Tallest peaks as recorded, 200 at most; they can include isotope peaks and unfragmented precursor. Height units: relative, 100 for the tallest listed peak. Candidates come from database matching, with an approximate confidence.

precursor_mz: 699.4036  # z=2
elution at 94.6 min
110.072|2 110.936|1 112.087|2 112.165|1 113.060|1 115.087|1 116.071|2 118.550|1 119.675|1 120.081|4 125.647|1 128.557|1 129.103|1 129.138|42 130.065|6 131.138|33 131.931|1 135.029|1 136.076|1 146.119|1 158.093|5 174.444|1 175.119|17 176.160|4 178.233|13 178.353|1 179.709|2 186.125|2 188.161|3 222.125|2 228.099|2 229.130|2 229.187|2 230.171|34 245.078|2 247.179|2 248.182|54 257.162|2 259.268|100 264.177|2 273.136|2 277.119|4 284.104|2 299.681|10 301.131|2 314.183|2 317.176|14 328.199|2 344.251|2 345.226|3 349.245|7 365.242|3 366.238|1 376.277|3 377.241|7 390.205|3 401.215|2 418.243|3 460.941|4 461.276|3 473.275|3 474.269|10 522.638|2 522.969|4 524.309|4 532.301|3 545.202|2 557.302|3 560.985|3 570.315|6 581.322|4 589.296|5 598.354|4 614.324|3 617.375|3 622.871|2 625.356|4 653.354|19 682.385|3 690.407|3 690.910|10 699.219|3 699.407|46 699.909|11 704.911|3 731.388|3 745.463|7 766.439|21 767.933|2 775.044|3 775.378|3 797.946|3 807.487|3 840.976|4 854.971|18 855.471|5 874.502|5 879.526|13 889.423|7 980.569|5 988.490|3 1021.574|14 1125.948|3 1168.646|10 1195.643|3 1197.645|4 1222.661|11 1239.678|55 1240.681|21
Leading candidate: (tmt)-FFELLTSGVR
P(correct): 0.99
Mods: a TMT 6/10/11-plex tag on the N-terminus | Backbone bonds with an ion: 7 of 9 | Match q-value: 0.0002 | Protein match: Spore coat polysaccharide biosynthesis protein SpsE (spsE, P39625) | Organism: Bacillus subtilis | Measured neutral mass: 1396.793 Da
Peak annotations: 112.087 -> imm. R-NH3; 120.081 -> imm. F; 129.138 -> reporter ion; 131.138 -> reporter ion; 158.093 -> y1-NH3; 175.119 -> y1; 230.171 -> cleaved tag; 257.162 -> y2-NH3; 314.183 -> y3-NH3; 349.245 -> a1; 377.241 -> b1; 390.205 -> internal-FEL; 401.215 -> y4-NH3; 418.243 -> y4; 524.309 -> b2; 625.356 -> a3; 653.354 -> b3; 690.407 -> parent-H2O++; 699.407 -> parent++; 699.909 -> parent++ isotope; 745.463 -> y7; 766.439 -> b4; 874.502 -> y8; 879.526 -> b5; 980.569 -> b6; 1021.574 -> y9

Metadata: Sample: Bacillus subtilis PY79. Recorded for this sample: strain: PY79; material: mature spores; extract: high pH reversed-phase peptide fraction; fraction: 8. Digestion: trypsin. The instrument used was Orbitrap Fusion.